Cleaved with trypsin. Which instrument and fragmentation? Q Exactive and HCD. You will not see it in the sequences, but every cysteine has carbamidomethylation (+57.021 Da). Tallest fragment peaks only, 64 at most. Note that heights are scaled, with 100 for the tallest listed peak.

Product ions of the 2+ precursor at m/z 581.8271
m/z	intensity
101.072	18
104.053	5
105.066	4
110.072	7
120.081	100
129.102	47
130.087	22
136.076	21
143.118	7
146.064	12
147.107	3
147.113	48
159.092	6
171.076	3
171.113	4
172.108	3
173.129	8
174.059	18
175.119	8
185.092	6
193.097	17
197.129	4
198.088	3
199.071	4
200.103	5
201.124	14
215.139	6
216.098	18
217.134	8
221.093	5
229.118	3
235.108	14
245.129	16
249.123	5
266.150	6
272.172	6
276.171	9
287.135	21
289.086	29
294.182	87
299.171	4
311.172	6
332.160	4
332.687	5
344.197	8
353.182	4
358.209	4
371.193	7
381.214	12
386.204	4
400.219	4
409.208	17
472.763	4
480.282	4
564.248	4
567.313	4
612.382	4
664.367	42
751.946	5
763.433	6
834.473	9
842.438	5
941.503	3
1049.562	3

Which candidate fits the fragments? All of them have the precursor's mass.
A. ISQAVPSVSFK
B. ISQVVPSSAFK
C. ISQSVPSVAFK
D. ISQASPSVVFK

A, sequence ISQAVPSVSFK. The number of matched b and y ions is 12 for A, 5 for B, 5 for C and 7 for D.

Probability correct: 99%
Annotation: F immonium = 120.081; y2 = 294.182; y1 = 147.113; y1-H2O = 129.102; y6 = 664.367; y1-NH3 = 130.087; internal SQA = 287.135; internal SQ = 216.098; Q immonium = 101.072; internal SF = 235.108; b2 = 201.124; y3 = 381.214; y8 = 834.473; y2-H2O = 276.171; a2 = 173.129; internal PSVS = 371.193; internal AV-CO = 143.118; y7 = 763.433; internal PS = 185.092; b3-H2O = 311.172; y6++ = 332.687; internal QA = 200.103; internal SQAV = 386.204; y5 = 567.313; y4 = 480.282; internal AV = 171.113; b4 = 400.219; internal QAV = 299.171; y9-H2O++ = 472.763; internal VP = 197.129; y10 = 1049.562; internal SQ-H2O = 198.088; internal QA-CO = 172.108